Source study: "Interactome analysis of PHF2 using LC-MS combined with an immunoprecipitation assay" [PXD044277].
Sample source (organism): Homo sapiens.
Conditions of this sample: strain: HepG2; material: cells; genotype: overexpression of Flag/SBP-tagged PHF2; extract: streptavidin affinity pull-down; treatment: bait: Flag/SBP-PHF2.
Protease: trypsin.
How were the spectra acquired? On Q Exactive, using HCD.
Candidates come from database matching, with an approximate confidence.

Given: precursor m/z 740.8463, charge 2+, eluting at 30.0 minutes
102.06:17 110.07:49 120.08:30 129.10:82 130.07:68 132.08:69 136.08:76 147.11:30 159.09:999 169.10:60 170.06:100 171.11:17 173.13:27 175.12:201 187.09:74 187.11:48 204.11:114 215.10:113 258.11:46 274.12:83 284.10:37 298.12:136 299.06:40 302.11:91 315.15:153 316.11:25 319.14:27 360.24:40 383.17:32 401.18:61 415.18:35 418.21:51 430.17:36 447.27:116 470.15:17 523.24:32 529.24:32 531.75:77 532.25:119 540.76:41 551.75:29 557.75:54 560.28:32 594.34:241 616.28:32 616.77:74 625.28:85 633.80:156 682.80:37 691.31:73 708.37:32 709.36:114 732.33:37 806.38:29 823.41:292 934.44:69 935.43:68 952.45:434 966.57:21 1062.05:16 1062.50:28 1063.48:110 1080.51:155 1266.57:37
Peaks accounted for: 175.12 y1 +R | 360.24 y2 +K[Carbamidomethyl] | 447.27 y3 +S | 594.34 y4 +F | 709.36 y5 +D | 823.41 y6 +N | 952.45 y7 +E | 1080.51 y8 +Q | 540.76 y8^2+ | 633.80 y9^2+ +W | 691.31 y10^2+ +D | 215.10 b2 +VD | 401.18 b3 +W | 529.24 b4 +Q | 806.38 y6-NH3 | 934.44 y7-H2O | 1062.50 y8-H2O | 1063.48 y8-NH3 | 531.75 y8-H2O^2+ | 532.25 y8-NH3^2+ | 625.28 y9-NH3^2+ | 682.80 y10-NH3^2+ | 383.17 b3-H2O | 187.11 a2 | 732.33 p-NH3^2+ | 258.11 internal-QE | 274.12 internal-DW-CO | 302.11 internal-DW | 315.15 internal-WQ | 430.17 internal-DWQ | 102.06 imm(E) | 120.08 imm(F) | 159.09 imm(W)
Peptide call: VDWQENDFSK[Carbamidomethyl]R
Estimated confidence: probable, 90%
Other candidates: -
Chemical formula: C64H93N19O22
Theoretical neutral mass: 1479.6743 Da
Precursor mass error: +2.6 ppm
Intensity explained: 73%
Bond coverage: 10 of 10
From protein: Acetyl-CoA carboxylase 1 (ACACA, Q13085)
Location: 267-277
Observed mass: 1479.678 Da
Stretches of unproven order: none